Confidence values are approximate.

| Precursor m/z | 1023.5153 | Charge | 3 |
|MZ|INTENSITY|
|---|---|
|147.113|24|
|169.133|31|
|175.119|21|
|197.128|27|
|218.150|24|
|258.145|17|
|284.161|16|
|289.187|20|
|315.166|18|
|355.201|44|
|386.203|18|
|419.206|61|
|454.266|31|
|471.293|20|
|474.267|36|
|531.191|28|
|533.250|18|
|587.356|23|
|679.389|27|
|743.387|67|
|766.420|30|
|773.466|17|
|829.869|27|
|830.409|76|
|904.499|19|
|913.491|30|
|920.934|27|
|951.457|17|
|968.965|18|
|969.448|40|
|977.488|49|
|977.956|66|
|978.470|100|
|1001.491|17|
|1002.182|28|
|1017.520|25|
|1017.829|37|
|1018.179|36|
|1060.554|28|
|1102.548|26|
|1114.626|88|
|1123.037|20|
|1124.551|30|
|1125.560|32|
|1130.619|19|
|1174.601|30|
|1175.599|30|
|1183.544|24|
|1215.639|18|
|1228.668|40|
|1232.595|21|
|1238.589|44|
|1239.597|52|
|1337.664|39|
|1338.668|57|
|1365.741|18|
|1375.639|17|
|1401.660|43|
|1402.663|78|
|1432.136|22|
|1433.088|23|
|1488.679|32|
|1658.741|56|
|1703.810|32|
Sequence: ERVEAFLGAELC[+57.0215]QEAHNPIMSVLGQAAK
Estimated confidence: 0.90
Mods: carbamidomethylation on C12 | Theoretical neutral mass: 3067.5219 Da | Precursor mass error: +0.7 ppm | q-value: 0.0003 | Protein match: Glutathione S-transferase theta-2 (Gstt2, P30713) | Location: 195-222 | Taxon: Rattus norvegicus | Neutral mass: 3067.524 Da | Order taken from the database: E1-E10, C12-A15, P18-I19, M20-V22, G24-Q25
What each peak is: [(147.113, "y1"), (218.150, "y2"), (289.187, "y3"), (474.267, "y5"), (587.356, "y6"), (904.499, "y9"), (1114.626, "y11"), (1228.668, "y12"), (1365.741, "y13"), (1102.548, "b10"), (1215.639, "b11"), (1703.810, "b15"), (920.934, "b16²⁺"), (977.956, "b17²⁺"), (968.965, "b17-H2O²⁺"), (969.448, "b17-NH3²⁺"), (1183.544, "b21-NH3²⁺"), (1232.595, "b22-H2O²⁺"), (1017.520, "precursor-H2O³⁺"), (1017.829, "precursor-NH3³⁺")]

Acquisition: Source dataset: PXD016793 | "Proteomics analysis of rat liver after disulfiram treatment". Biological source: Rattus norvegicus. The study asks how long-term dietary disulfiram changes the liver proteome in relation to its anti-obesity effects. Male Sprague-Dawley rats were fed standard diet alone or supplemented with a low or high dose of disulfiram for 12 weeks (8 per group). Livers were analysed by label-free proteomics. Recorded for this sample: strain: Sprague-Dawley; material: liver; treatment: disulfiram; dose: 100 mg/kg body weight; medium: standard diet; time: 12 weeks. Proteolysis was carried out with trypsin. The peptide ions were fragmented by HCD; the mass spectrometer was Q Exactive.